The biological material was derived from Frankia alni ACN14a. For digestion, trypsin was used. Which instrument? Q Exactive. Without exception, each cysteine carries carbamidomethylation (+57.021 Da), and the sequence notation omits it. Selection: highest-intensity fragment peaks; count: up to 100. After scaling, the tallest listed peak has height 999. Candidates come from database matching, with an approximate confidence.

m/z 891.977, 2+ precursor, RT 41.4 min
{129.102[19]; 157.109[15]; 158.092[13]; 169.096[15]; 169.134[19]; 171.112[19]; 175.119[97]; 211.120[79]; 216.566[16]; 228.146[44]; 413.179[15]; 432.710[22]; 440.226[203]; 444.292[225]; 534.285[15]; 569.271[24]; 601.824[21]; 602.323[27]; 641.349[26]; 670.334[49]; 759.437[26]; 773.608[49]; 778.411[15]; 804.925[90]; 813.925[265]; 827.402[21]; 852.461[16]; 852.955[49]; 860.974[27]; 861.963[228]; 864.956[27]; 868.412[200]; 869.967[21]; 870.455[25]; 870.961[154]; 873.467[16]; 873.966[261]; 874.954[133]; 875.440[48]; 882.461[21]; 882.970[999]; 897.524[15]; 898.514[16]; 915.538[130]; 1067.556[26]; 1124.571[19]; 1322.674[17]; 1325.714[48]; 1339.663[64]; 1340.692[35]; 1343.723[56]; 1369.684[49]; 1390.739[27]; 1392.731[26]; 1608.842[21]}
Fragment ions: 175.119: y1 +R, 444.292: y4 +IVG, 759.437: y7 +VTD, 915.538: y8 +R, 1343.723: y12, 778.411: y14++ +PD, 228.146: b2 +AR, 440.226: b4 +PD, 569.271: b5 +E, 868.412: b8 +LAD, 1339.663: b12, 670.334: b12++, 1608.842: b15 +IVG, 804.925: b15++, 157.109: y1-H2O, 158.092: y1-NH3, 897.524: y8-H2O, 898.514: y8-NH3, 1325.714: y12-H2O, 211.120: b2-NH3, 882.970: parent-H2O++
Peptide: ARPDELADRVTDIVGR [90%]
Molecular formula: C74H127N25O26
Calculated mass: 1781.9384 Da
Bonds covered: 7 of 15
Protein match: Alanine--tRNA ligase (alaS, Q0RF65)
Position in protein: 725-740
Organism: Frankia alni
Precursor neutral mass: 1781.939 Da